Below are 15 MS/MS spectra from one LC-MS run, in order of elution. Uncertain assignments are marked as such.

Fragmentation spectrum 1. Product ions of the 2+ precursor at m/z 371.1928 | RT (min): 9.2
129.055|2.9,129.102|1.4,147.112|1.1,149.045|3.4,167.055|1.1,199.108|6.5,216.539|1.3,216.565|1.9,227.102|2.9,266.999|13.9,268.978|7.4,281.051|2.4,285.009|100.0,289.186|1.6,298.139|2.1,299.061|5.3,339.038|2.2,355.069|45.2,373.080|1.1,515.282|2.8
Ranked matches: no reliable match

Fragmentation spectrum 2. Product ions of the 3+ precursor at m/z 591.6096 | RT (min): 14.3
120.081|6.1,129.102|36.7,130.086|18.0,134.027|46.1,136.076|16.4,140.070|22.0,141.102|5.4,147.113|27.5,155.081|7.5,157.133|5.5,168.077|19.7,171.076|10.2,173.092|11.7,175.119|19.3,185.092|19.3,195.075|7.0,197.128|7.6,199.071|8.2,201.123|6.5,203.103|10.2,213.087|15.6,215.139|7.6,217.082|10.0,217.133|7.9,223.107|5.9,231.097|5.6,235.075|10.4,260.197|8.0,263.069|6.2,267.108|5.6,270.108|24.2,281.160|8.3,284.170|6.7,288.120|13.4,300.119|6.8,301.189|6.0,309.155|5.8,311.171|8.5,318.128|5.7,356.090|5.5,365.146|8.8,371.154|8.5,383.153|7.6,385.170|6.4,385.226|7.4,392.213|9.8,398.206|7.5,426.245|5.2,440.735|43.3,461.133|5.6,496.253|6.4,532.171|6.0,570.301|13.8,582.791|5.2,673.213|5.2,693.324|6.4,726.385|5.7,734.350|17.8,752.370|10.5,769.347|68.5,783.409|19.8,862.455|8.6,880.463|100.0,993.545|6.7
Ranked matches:
* ETC[+58.0055]TDTALPGK[+27.9949]GQTHK (about even, 40%)
Marked peaks:
880.463  y8
440.735  y8 2+
129.102  y1-H2O
147.113  y1
270.108  internal DTA-H2O
783.409  y7
130.086  y1-NH3
213.087  b2-H2O
570.301  y5
288.120  internal DTA
203.103  a2
392.213  y7 2+
862.455  y8-H2O
311.171  internal PGK[+27.9949]
300.119  internal TDT-H2O
993.545  y9
284.170  y2
496.253  y4-NH3
726.385  y6
318.128  internal TDT
231.097  b2

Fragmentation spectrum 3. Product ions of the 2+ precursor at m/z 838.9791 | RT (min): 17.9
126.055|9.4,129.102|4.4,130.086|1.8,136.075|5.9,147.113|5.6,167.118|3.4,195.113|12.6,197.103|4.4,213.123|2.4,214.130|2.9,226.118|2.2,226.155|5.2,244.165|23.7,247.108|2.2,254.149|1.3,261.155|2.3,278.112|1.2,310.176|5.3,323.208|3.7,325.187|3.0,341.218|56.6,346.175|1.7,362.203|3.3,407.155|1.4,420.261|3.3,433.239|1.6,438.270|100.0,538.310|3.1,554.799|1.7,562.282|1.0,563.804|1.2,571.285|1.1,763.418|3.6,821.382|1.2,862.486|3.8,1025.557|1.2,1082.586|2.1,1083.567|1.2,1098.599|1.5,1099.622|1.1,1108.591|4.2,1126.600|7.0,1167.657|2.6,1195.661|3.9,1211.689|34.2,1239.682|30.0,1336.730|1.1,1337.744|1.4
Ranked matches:
* GRPK[Formyl]APQVYTIPPPK (highly likely, 90%)
Marked peaks:
438.270  y4
341.218  y3
1211.689  a11
1239.682  b11
244.165  y2
195.113  internal PP
1126.600  b10
136.075  Y immonium
147.113  y1
226.155  y2-H2O
197.103  b2-NH3
129.102  y1-H2O
1108.591  b10-H2O
862.486  b8
323.208  y3-H2O
763.418  b7
167.118  internal PP-CO
420.261  y4-H2O
538.310  b5
325.187  internal PK[Formyl]A
214.130  b2
226.118  internal PQ
130.086  y1-NH3
554.799  b10-H2O 2+
1098.599  a10
1337.744  b12 iso1
254.149  internal PK[Formyl]
563.804  b10 2+
1025.557  b9
1336.730  b12

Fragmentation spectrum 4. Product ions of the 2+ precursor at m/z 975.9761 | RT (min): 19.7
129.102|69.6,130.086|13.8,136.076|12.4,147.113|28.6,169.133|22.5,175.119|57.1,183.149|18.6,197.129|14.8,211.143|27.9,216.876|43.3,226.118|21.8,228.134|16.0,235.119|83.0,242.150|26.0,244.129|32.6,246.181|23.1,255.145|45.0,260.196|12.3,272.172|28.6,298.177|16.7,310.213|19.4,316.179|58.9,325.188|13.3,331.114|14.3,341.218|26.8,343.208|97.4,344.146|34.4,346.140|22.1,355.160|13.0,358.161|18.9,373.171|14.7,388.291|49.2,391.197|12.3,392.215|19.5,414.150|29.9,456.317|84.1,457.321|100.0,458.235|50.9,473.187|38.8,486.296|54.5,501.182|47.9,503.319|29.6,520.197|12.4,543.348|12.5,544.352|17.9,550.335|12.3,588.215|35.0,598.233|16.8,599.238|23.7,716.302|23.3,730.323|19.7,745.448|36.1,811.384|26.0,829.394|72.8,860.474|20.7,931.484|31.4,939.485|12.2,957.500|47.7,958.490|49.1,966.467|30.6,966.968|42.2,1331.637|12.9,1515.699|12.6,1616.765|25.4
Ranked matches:
* HPVTGQFSSENSEYVLR via the M+1 peak (highly likely, 85%)
Marked peaks:
235.119  b2
316.179  b3-H2O
175.119  y1
966.968  precursor-H2O 2+ iso1
966.467  precursor-H2O 2+
1616.765  y14
1515.699  y13
136.076  Y immonium
550.335  y4

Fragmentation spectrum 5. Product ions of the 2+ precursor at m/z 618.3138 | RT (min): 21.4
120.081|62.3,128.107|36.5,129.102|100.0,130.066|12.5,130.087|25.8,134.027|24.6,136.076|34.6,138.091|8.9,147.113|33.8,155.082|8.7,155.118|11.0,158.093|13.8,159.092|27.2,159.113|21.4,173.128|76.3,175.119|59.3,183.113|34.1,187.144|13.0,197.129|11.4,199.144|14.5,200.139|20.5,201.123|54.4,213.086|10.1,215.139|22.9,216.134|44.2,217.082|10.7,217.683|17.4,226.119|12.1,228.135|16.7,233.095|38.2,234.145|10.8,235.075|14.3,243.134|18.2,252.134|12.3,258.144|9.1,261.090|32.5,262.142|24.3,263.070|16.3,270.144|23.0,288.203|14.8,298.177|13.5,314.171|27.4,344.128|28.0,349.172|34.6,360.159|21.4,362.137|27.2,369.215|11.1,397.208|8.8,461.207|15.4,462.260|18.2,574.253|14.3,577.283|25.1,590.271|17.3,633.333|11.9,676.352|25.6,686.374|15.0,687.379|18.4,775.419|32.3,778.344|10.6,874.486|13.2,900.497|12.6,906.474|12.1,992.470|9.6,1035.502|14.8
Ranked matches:
* VTC[+58.0055]VVVDISKD (highly likely, 90%)
Marked peaks:
173.128  a2
201.123  b2
349.172  y3
183.113  b2-H2O
775.419  y7
344.128  b3-H2O
314.171  internal VVD
362.137  b3
676.352  y6
577.283  y5
262.142  y2
360.159  internal C[+58.0055]VV
462.260  y4
461.207  b4
1035.502  y9
874.486  y8

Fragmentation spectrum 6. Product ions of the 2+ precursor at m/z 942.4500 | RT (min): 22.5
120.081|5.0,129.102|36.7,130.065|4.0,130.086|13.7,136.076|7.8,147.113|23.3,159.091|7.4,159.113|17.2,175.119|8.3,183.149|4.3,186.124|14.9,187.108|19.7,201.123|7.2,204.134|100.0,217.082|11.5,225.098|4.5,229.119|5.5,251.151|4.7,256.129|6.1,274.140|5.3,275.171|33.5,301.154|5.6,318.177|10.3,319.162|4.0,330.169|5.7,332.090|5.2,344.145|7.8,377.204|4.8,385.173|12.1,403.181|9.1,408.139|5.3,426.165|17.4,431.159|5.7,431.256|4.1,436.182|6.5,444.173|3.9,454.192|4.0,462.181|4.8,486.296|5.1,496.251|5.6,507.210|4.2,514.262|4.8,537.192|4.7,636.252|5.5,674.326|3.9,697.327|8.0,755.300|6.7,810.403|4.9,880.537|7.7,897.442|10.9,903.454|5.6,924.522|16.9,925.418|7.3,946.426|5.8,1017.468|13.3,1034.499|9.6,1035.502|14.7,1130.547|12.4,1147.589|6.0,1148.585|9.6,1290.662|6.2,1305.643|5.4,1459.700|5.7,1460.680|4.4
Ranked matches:
* VEDYEVLHSIGTGSYGR via the M+2 peak (highly likely, 90%)
Marked peaks:
1035.502  y10 iso1
1017.468  y10-NH3
897.442  y9
1034.499  y10
1148.585  y11 iso1
175.119  y1
697.327  y7
344.145  b3
136.076  Y immonium
201.123  a2
1147.589  y11
229.119  b2
636.252  b5
810.403  y8
507.210  b4

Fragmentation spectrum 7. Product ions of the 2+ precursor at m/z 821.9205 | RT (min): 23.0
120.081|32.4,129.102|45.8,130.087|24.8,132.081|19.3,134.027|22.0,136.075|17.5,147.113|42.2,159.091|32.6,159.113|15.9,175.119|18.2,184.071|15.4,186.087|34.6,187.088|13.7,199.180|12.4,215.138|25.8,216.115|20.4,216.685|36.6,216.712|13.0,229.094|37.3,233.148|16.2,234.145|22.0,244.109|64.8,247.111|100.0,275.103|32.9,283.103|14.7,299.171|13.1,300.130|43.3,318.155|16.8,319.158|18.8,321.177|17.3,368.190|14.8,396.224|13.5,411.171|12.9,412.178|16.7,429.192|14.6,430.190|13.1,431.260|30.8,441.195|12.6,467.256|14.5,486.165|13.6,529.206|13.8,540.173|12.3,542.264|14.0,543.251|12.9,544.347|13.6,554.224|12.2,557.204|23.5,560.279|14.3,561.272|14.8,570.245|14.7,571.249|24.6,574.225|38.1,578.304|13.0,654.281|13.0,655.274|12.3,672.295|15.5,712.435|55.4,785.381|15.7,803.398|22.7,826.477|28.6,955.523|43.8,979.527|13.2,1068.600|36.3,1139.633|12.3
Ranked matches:
* C[+58.0055]LNNAIENPALNAVK via the M+1 peak (highly likely, 90%)
Marked peaks:
247.111  a2
712.435  y7
129.102  y1-H2O
955.523  y9
300.130  internal NNA
147.113  y1
574.225  b5
1068.600  y10
275.103  b2
431.260  y4
826.477  y8
130.087  y1-NH3
557.204  b5-NH3
134.027  a1
544.347  y5
486.165  b4-NH3
396.224  internal NPAL
299.171  internal NAI
1139.633  y11

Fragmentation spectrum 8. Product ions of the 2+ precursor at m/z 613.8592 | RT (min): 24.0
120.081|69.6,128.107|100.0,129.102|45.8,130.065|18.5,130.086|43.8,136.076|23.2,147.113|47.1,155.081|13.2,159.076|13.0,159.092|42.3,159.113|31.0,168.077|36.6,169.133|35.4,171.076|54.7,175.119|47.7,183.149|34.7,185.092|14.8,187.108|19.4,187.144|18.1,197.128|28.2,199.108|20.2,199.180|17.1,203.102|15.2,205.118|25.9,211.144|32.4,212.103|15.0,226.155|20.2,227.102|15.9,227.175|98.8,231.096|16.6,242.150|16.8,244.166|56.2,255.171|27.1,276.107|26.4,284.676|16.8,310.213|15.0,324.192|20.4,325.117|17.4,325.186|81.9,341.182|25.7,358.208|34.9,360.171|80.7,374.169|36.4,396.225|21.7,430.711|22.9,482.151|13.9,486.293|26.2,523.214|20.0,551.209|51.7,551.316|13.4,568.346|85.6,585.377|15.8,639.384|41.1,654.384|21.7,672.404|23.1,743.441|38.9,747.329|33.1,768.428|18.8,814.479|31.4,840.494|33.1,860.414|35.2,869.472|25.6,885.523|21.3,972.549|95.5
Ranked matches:
* [Acetyl]-LVSAAASPSLIR (more likely than not, 65%)
Marked peaks:
128.107  a1
227.175  a2
972.549  y10
568.346  y5-NH3
175.119  y1
743.441  y7
814.479  y8
255.171  b2
672.404  y6
885.523  y9
324.192  b3-H2O
585.377  y5

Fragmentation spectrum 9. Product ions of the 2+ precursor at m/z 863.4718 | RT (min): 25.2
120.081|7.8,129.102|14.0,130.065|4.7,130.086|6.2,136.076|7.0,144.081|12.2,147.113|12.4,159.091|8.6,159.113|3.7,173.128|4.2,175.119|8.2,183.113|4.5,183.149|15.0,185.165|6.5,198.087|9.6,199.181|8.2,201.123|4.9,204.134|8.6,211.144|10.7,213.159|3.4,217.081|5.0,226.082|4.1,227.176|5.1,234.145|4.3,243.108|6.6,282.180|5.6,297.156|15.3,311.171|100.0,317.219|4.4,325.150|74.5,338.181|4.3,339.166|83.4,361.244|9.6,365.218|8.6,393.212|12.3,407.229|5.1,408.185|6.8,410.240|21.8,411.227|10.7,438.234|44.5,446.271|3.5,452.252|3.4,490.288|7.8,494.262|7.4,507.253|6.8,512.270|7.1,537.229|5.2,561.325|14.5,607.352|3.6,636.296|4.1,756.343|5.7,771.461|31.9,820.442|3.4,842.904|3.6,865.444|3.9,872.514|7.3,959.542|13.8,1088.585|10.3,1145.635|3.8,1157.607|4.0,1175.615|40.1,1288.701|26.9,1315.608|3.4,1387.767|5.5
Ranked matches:
* ID[Dehydrated]GAVISESTPIAETIK (highly likely, 85%)
Marked peaks:
311.171  a4
339.166  b4
325.150  internal D[Dehydrated]GAV
438.234  b5
1175.615  y11
771.461  y7
1288.701  y12
410.240  a5
561.325  y5
129.102  y1-H2O
959.542  y9
147.113  y1
411.227  internal PIAE
1088.585  y10
361.244  y3
490.288  y4
872.514  y8
512.270  internal PIAET
130.086  y1-NH3
282.180  internal PIA
1387.767  y13
183.113  a2
226.082  internal D[Dehydrated]GA
1157.607  y11-H2O

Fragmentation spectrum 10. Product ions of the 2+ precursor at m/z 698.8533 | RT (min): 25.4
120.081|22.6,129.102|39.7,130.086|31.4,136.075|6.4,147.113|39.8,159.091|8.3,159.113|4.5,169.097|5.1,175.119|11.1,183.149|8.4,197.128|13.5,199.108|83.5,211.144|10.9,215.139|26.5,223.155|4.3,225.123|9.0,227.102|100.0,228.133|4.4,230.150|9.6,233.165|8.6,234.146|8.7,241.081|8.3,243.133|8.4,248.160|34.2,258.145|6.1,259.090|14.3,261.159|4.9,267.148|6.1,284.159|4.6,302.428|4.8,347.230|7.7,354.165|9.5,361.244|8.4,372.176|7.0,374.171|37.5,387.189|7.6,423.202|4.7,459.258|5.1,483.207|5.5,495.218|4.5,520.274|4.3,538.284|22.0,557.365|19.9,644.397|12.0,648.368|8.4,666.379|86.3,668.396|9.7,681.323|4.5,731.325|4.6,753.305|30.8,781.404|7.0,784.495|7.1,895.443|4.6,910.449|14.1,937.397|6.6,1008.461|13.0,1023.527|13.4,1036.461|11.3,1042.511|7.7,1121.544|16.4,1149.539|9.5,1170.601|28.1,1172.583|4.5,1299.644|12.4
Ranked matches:
* PEFLEDPSVLTK and a sodium ion in place of a proton (+21.982 Da), position not fixed by the fragments (highly likely, 90%)
Marked peaks:
227.102  b2
199.108  a2
147.113  y1
129.102  y1-H2O
374.171  b3
248.160  y2
130.086  y1-NH3
753.305  b6
1170.601  y10
215.139  internal LT
120.081  F immonium
1121.544  a10
910.449  y8
197.128  internal LT-H2O
1023.527  y9
1008.461  a9
1299.644  y11
644.397  y6
1036.461  b9
230.150  y2-H2O
1149.539  b10
225.123  internal LE-H2O
233.165  internal FL-CO
243.133  internal LE
361.244  y3
781.404  y7
937.397  b8
261.159  internal FL
284.159  internal PSV

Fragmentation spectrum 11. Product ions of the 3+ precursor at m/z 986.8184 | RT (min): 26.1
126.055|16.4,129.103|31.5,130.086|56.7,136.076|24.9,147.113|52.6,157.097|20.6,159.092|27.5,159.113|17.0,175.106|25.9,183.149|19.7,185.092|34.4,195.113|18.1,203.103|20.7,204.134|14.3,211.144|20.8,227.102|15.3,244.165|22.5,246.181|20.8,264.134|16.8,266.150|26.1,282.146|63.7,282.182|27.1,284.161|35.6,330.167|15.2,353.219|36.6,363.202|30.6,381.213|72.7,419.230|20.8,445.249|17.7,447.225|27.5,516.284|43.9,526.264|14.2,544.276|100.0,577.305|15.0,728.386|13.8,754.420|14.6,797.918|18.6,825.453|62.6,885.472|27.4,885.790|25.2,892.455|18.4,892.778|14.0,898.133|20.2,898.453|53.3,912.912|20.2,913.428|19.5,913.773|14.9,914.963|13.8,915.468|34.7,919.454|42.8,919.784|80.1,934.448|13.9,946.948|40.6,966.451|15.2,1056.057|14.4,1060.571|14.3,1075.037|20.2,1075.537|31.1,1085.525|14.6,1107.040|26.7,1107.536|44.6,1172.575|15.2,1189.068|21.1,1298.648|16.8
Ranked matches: unknown

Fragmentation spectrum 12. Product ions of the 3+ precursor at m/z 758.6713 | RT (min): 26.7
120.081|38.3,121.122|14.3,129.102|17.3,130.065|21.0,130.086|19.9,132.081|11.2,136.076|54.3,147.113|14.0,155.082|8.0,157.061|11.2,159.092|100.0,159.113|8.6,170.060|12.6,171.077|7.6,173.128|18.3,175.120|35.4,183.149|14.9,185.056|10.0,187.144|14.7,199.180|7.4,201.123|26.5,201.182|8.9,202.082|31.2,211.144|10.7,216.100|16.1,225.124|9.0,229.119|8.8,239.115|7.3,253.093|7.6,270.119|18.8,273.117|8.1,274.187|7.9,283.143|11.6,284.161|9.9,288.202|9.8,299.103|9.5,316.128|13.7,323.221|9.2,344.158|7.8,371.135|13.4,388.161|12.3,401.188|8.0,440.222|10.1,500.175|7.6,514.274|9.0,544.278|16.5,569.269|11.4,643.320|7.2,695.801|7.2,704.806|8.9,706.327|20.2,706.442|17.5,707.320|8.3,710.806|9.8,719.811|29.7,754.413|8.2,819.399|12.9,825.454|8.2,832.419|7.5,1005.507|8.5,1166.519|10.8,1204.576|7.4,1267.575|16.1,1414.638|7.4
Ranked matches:
* SNWEAGNTFTC[+58.0055]SVLHEGLHN (highly likely, 90%)
Marked peaks:
159.092  W immonium
120.081  F immonium
202.082  b2
706.327  y6
270.119  y2
1267.575  y11
371.135  b3-NH3
819.399  y7
388.161  b3
569.269  y5
1166.519  y10
440.222  y4
185.056  b2-NH3
1005.507  y9
273.117  internal GNT
344.158  internal AGNT
253.093  y2-NH3
500.175  b4-NH3
1414.638  y12

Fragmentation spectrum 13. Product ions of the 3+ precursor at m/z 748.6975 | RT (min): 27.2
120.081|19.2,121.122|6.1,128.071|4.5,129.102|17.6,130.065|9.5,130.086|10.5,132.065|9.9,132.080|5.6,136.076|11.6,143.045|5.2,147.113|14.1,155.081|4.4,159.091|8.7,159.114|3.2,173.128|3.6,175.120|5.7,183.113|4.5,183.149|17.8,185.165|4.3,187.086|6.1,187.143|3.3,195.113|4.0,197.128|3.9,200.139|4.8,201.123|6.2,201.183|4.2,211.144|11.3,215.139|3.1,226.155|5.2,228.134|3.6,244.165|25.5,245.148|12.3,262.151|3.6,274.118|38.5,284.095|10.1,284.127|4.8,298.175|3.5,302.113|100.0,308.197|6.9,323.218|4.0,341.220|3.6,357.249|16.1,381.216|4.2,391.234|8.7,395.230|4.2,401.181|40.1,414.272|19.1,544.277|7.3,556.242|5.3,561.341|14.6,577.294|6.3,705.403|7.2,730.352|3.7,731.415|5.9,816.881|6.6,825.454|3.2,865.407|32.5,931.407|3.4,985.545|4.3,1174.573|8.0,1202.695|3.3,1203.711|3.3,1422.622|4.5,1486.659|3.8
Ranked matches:
* DWVIPPISC[+58.0055]PENEKGEFPK via the M+1 peak (highly likely, 90%)
Marked peaks:
302.113  b2
401.181  b3
274.118  a2
865.407  y15 2+
244.165  y2
120.081  F immonium
183.149  internal IP-CO
129.102  y1-H2O
147.113  y1
211.144  internal IP
130.086  y1-NH3
159.091  W immonium
391.234  y3
1174.573  y10
308.197  internal IPP
816.881  y14 2+
577.294  y5
201.123  internal IS
556.242  internal PPISC[+58.0055]
226.155  y2-H2O
1422.622  y12
183.113  internal IS-H2O
395.230  internal PPIS
195.113  internal PP
173.128  internal IS-CO
298.175  internal PIS

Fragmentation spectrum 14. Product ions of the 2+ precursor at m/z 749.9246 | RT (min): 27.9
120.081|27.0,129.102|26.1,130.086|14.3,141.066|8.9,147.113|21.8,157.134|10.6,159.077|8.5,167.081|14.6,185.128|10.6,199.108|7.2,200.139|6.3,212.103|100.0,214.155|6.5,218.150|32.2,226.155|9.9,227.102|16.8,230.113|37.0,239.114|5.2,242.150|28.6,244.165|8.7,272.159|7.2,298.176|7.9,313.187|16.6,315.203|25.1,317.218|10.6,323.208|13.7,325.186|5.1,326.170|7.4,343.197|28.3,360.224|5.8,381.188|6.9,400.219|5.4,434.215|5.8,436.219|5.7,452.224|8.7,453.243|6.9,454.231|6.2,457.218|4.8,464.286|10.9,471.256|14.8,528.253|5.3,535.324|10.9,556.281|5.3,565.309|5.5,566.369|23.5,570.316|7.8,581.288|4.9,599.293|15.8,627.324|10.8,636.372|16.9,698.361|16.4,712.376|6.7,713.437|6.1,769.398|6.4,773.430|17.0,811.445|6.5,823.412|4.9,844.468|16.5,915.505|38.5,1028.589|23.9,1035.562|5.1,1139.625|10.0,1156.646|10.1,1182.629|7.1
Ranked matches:
* ASALQIAAHTAFVAK (almost certain, 99%)
Marked peaks:
212.103  b3-H2O
915.505  y9
230.113  b3
218.150  y2
242.150  internal LQ
343.197  b4
120.081  F immonium
129.102  y1-H2O
315.203  a4
1028.589  y10
147.113  y1
773.430  y7
636.372  y6
313.187  internal ALQ
844.468  y8
471.256  b5
130.086  y1-NH3
535.324  y5
464.286  y4
317.218  y3
157.134  internal AL-CO
185.128  internal AL
1156.646  y11
1139.625  y11-NH3
141.066  b2-H2O
159.077  b2
570.316  y11-NH3 2+
272.159  internal SAL
1182.629  b12
453.243  b5-H2O
381.188  internal AAHT
214.155  internal LQ-CO
200.139  y2-H2O
454.231  b5-NH3
400.219  internal SALQ
239.114  internal HT
325.186  b4-H2O
1035.562  b11
457.218  internal HTAF

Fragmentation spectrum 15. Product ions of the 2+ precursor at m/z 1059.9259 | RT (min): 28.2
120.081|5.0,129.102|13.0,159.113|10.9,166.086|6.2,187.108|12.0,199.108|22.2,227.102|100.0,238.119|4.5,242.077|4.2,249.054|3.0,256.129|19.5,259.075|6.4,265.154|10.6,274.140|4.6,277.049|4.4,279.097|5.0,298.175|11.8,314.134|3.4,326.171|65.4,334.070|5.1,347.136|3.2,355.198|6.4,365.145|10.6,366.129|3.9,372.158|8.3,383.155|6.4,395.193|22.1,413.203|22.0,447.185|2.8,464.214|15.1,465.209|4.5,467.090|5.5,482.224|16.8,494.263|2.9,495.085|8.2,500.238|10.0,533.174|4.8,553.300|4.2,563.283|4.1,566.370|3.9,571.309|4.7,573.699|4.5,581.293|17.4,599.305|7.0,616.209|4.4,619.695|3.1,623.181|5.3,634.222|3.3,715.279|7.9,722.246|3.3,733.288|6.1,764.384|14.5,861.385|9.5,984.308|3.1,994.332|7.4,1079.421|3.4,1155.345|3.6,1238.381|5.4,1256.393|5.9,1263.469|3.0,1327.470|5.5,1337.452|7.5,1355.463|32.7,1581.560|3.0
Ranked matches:
* DC[+58.0055]GC[+58.0055]KPC[+58.0055]IC[+58.0055]TVPEVSSVF (highly likely, 90%)
Marked peaks:
1355.463  b11
764.384  y7
265.154  y2
495.085  b4
1337.452  b11-H2O
994.332  b8
166.086  y1
1256.393  b10
1327.470  a11
467.090  a4
1238.381  b10-H2O
623.181  b5
334.070  b3
120.081  F immonium
277.049  b2
1155.345  b9
619.695  b10-H2O 2+
249.054  a2
1581.560  b13

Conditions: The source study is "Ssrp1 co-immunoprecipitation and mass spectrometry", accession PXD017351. Origin (species): Mus musculus. Anti-HA magnetic bead immunoprecipitation from cell lysates, SDS elution, SDS-PAGE, digestion and labelling; EASY-nLC 1200 coupled to Q Exactive HF-X; searched with Proteome Discoverer 2.2. Proteolytic enzyme: trypsin. Fragmentation by HCD.